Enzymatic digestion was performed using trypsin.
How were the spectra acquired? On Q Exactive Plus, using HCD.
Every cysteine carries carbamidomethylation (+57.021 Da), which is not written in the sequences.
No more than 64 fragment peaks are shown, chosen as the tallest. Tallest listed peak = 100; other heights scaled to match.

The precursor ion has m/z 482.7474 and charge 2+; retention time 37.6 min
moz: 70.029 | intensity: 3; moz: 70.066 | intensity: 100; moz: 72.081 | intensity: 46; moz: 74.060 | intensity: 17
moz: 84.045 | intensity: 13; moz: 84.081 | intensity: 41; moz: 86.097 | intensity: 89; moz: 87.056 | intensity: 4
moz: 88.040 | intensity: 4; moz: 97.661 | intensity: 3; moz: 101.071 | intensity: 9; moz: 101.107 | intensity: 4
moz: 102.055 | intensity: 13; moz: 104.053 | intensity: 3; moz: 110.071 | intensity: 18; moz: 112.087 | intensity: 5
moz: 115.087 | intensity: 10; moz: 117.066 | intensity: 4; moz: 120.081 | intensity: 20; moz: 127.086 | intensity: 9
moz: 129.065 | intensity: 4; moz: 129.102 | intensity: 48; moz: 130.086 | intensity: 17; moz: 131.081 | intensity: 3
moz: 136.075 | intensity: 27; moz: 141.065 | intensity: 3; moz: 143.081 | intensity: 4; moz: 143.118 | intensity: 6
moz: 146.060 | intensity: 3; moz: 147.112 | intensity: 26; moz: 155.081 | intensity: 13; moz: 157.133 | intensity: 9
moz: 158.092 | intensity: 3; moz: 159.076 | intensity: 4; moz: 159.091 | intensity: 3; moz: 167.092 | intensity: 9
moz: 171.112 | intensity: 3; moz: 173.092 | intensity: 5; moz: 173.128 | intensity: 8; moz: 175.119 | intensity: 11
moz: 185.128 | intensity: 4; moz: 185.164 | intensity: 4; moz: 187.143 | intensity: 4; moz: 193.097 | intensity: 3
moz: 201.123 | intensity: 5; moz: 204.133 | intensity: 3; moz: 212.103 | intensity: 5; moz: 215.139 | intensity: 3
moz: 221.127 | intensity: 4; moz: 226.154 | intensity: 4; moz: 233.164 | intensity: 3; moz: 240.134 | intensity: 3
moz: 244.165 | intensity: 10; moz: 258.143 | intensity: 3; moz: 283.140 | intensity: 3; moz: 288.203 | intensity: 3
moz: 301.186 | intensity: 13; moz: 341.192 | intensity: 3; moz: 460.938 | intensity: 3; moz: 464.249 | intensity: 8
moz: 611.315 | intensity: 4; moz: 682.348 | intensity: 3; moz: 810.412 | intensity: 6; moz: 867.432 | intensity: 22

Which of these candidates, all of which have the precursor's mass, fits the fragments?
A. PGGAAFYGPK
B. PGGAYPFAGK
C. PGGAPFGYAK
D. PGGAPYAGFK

PGGAAFYGPK, listed as A.

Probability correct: 99%
Fragment ions:
ion	m/z
immonium P	70.066
y1-H2O	129.102
immonium K-NH3	84.081
immonium Y	136.075
y1	147.112
y9	867.432
immonium F	120.081
y1-NH3	130.086
y3	301.186
b2	155.081
y2	244.165
a2	127.086
y4	464.249
y8	810.412
b3	212.103
y2-H2O	226.154
immonium K	101.107
y5	611.315
y6	682.348
b4	283.140